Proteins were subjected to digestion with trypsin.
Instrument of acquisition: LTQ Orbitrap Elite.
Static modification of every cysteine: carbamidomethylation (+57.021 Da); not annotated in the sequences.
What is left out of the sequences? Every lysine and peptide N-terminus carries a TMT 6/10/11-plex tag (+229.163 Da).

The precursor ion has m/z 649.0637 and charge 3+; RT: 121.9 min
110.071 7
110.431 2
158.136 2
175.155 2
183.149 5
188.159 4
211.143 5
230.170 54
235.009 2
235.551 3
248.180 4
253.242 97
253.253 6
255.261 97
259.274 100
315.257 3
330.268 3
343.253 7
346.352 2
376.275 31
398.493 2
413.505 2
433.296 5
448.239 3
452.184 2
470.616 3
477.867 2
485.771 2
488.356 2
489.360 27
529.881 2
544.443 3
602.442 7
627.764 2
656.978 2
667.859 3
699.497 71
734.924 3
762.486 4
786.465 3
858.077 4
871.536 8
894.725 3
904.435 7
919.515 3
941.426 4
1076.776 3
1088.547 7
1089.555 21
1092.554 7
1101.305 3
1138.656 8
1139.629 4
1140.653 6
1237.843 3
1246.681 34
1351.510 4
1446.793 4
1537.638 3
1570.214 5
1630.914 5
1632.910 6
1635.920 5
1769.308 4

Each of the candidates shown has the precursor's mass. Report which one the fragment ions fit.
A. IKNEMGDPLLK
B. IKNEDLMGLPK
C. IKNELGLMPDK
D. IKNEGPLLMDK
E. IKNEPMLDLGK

A, sequence IKNEMGDPLLK. Matched b and y fragment ions: 7 for A, 2 for B, 2 for C, 2 for D and 3 for E.

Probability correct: 99%
Annotation: 230.170 (intact tag), 315.257 (a1), 343.253 (b1), 376.275 (y1), 489.360 (y2), 602.442 (y3), 699.497 (y4), 871.536 (y6), 1246.681 (b7)